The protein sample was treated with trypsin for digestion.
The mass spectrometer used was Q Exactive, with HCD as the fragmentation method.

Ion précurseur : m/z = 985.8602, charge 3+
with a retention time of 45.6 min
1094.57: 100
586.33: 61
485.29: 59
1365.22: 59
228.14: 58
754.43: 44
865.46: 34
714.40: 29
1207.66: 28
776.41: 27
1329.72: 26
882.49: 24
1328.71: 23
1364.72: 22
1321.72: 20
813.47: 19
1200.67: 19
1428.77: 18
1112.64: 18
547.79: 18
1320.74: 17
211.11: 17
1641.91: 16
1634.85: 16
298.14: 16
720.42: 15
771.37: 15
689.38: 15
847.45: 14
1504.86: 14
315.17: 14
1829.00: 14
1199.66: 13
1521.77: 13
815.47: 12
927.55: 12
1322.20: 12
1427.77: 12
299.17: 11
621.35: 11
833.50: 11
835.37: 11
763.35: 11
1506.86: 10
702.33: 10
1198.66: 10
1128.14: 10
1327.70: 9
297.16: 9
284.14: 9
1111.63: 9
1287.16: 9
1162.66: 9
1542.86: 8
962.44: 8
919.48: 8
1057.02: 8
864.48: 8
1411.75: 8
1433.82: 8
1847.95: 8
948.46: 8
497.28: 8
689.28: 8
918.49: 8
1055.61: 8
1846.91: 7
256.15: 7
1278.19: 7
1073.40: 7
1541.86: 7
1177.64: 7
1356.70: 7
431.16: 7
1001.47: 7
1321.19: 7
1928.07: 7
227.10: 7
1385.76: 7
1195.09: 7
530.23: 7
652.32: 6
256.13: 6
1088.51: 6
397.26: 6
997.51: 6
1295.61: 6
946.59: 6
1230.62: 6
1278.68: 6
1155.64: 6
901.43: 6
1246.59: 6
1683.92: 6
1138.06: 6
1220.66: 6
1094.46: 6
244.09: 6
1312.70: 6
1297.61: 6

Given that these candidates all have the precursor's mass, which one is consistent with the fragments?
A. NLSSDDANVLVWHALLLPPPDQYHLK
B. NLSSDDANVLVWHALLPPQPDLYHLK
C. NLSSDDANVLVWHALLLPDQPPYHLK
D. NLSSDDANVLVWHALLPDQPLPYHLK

C, that is, NLSSDDANVLVWHALLLPDQPPYHLK. Ion matches (b and y): 14 for A, 11 for B, 16 for C and 11 for D.

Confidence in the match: 0.99
Peaks accounted for: 211.11 (b2-NH3+); 228.14 (b2+); 297.16 (b3-H2O+); 298.14 (b3-NH3+); 315.17 (b3+); 397.26 (y3+); 547.79 (y9++); 754.43 (y6+); 865.46 (y7-NH3+); 882.49 (y7+); 997.51 (y8+); 1094.57 (y9+); 1162.66 (y20++); 1207.66 (y10+); 1297.61 (b12-NH3+); 1320.74 (y11+); 1321.19 (y23++); 1364.72 (y24++); 1365.22 (y24++ isotope); 1433.82 (y12+); 1504.86 (y13+); 1641.91 (y14+)